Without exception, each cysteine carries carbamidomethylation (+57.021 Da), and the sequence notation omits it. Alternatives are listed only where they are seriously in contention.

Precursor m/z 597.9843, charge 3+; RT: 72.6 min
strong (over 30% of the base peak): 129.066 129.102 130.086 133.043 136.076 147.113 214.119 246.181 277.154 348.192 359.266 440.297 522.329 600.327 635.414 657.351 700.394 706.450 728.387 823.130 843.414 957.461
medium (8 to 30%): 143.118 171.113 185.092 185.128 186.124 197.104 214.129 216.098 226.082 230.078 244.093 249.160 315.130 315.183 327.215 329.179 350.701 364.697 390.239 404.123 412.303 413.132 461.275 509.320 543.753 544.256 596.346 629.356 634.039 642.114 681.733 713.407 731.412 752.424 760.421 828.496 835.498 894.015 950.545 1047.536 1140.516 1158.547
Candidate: GRILCGADNEAIYLVK
Assignment confidence: high
Formula: C78H130N22O24S; Calculated monoisotopic mass: 1790.9349 Da; Bonds covered: 14 of 15; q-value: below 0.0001; Protein's organism: Trichoplusia ni; Observed mass: 1790.931 Da; Stretches of unproven order: G1-R2
Peak assignments: 129.066 [GA internal]; 129.102 [y1-H2O]; 130.086 [y1-NH3]; 133.043 [immonium C(cam)]; 136.076 [immonium Y]; 147.113 [y1]; 185.128 [AI internal]; 197.104 [b2-NH3]; 214.129 [b2]; 216.098 [NE-CO internal]; 226.082 [NE-H2O internal]; 230.078 [DN internal]; 244.093 [NE internal]; 246.181 [y2]; 249.160 [IY-CO internal]; 277.154 [IY internal]; 315.130 [NEA internal]; 327.215 [b3]; 329.179 [b6²⁺]; 348.192 [AIY internal]; 359.266 [y3]; 364.697 [b7²⁺]; 390.239 [IYL internal]; 404.123 [CGAD internal]; 412.303 [a4]; 440.297 [b4]; 461.275 [AIYL internal]; 522.329 [y4]; 543.753 [b10²⁺]; 544.256 [b10²⁺ M+1]; 600.327 [b5]; 629.356 [a6]; 635.414 [y5]; 657.351 [b6]; 700.394 [a7]; 706.450 [y6]; 728.387 [b7]; 835.498 [y7]; 843.414 [b8]; 957.461 [b9]; 1047.536 [y9-NH3]; 1140.516 [b11-NH3]

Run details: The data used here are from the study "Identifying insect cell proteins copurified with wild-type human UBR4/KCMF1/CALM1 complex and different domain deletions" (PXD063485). The sample comes from Trichoplusia ni. Recorded for this sample: strain: High Five cells; material: purified recombinant human UBR4/KCMF1/CALM1 complex with copurified insect proteins; extract: HisTrap affinity and size-exclusion purification. enzyme=trypsin. These are HCD spectra acquired on Orbitrap Exploris 480.